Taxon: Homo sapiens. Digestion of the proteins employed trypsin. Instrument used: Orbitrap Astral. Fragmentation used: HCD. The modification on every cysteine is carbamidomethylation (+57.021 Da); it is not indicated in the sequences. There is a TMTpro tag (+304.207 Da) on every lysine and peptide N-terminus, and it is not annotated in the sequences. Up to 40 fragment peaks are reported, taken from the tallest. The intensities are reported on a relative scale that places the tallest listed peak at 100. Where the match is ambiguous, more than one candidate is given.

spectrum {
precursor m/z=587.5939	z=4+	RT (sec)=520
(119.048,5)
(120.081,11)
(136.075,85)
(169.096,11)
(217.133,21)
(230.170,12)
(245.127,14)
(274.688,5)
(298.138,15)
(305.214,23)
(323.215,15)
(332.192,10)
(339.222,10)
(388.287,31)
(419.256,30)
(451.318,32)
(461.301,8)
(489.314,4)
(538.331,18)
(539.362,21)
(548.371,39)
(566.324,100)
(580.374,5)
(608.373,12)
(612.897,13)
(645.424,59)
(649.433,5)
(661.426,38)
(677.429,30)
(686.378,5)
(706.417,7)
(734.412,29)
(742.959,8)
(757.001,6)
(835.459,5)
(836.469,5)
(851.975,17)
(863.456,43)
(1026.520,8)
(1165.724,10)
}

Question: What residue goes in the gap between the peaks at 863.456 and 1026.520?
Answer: The gap comes to 163.064. The residue that fits is tyrosine (Y), residue mass 163.063.

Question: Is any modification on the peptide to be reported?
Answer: No modification to report.

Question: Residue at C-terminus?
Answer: That is lysine (K).

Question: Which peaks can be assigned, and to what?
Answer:
m/z 451.318: y1
m/z 548.371: y2
m/z 274.688: y2 2+
m/z 645.424: y3
m/z 323.215: y3 2+
m/z 539.362: y4 2+
m/z 612.897: y5 2+
m/z 661.426: y6 2+
m/z 742.959: y7 2+
m/z 419.256: b1
m/z 566.324: b2
m/z 734.412: b4
m/z 863.456: b5
m/z 1026.520: b6
m/z 851.975: b9 2+
m/z 538.331: a2
m/z 706.417: a4
m/z 835.459: a5
m/z 169.096: int PA
m/z 217.133: int FP-CO
m/z 245.127: int FP
m/z 298.138: int PAE
m/z 580.374: int FK
m/z 677.429: int PFK
m/z 120.081: imm(F)
m/z 136.075: imm(Y)
m/z 305.214: whole tag
m/z 836.469: a5 iso1

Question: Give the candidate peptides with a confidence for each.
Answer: NFPAEYPFKPPK (firm)

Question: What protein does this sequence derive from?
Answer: Ubiquitin-conjugating enzyme E2 L3 (UBE2L3, P68036), residues 56 to 67.

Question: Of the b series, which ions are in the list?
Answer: b1, b2, b4, b5, b6 and b9.

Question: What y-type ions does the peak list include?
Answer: y1, y2, y3, y4, y5, y6 and y7.